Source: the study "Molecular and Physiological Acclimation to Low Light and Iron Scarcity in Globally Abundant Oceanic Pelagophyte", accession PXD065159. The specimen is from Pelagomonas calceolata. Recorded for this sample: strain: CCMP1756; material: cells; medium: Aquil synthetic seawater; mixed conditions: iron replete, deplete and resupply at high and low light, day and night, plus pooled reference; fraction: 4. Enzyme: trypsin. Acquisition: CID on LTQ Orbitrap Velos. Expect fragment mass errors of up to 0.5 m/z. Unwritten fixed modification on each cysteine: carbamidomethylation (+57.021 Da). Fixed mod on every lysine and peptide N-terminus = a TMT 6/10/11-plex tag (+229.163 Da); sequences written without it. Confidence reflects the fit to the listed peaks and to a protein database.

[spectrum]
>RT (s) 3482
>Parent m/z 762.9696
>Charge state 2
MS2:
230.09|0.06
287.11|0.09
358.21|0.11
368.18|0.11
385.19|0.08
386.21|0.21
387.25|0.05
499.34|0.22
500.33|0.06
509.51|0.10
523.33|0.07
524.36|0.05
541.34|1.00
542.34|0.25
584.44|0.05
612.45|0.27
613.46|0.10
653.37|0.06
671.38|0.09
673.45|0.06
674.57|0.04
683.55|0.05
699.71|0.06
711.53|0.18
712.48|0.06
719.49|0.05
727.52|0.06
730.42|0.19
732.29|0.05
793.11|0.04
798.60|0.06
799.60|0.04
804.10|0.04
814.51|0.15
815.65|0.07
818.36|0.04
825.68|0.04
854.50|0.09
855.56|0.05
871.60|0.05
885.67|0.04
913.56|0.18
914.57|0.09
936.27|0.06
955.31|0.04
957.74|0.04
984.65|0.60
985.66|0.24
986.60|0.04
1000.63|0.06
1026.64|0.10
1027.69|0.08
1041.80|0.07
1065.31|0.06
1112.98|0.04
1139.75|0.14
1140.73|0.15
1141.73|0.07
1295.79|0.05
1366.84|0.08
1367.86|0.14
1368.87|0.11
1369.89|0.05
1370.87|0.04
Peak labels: 385.19 -> y3, 541.34 -> y5, 727.52 -> y7, 814.51 -> y8, 913.56 -> y9, 1026.64 -> y10, 1139.75 -> y11, 287.11 -> b1, 386.21 -> b2, 499.34 -> b3, 612.45 -> b4, 711.53 -> b5, 798.60 -> b6, 984.65 -> b8, 1140.73 -> b10, 523.33 -> y5-H2O, 358.21 -> a2, 584.44 -> a4, 683.55 -> a5, 368.18 -> y3-NH3 or b2-H2O, 387.25 -> b2+i, 500.33 -> b3+i, 542.34 -> y5+i, 613.46 -> b4+i, 712.48 -> b5+i, 815.65 -> y8+i, 914.57 -> y9+i, 985.66 -> b8+i, 1027.69 -> y10+i, 1141.73 -> b10+i
Peptide candidates: {"GVLIVSADGVPIR": 0.99}
Mods: only the fixed ones
Formula: C66[13C]4H122N17[15N]O19
Precursor mass error: +0.5 ppm
Backbone bonds with an ion: 8 of 12
Protein: Dynein light chain roadblock (PECAL_1P24790, A0A8J2WXW4)
Neutral mass: 1523.925 Da
Residues whose order the peaks leave open: A7-D8, G9-V10, P11-R13